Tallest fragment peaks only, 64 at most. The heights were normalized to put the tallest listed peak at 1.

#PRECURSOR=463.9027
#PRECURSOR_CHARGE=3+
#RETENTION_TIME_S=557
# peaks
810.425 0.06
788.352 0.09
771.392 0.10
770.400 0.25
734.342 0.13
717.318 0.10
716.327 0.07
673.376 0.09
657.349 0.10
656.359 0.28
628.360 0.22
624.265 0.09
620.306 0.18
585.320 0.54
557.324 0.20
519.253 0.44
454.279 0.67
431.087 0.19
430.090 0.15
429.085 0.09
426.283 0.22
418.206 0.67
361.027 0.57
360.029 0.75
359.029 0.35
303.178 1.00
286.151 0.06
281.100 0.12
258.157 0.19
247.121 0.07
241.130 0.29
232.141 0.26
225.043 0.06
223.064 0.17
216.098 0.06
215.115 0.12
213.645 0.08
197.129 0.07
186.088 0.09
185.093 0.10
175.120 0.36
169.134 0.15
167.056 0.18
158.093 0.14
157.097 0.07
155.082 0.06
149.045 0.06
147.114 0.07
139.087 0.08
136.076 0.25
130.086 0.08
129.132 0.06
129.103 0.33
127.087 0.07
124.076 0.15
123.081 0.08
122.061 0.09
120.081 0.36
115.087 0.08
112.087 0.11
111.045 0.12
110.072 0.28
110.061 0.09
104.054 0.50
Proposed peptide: TRPVMANTTDAGR - 0.99
Mods: none
Monoisotopic mass: 1388.6830 Da
Share of listed intensity explained: 56%
Measured neutral mass: 1388.686 Da
Peak labels: y3 303.178 | y4 418.206 | b4 454.279 | b5 585.320 | imm. M 104.054 | y5 519.253 | y1 175.120 | b2-NH3 241.130 | b6 656.359 | y2 232.141 | b7 770.400 | a4 426.283 | a6 628.360 | a5 557.324 | b2 258.157 | y6 620.306 | int. PV-CO 169.134 | y1-NH3 158.093 | y7 734.342 | y2-NH3 215.115 | imm. R-NH3 112.087 | y7-NH3 717.318 | y8-NH3 788.352 | int. AN 186.088 | int. PV 197.129 | int. NT 216.098 | y3-NH3 286.151

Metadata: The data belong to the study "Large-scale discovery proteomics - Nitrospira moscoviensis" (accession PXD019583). The sample was obtained from Nitrospira moscoviensis. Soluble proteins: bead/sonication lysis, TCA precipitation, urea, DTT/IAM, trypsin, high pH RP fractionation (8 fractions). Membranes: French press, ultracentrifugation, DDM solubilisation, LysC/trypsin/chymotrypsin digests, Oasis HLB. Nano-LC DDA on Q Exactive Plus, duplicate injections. Sample conditions: strain: M-1; genome: NZ_CP011801.1; material: cells; medium: NOB mineral salts medium with nitrite; setting: membrane bioreactor, steady state; extract: membrane protein fraction (DDM solubilised). Cleavage enzyme: trypsin.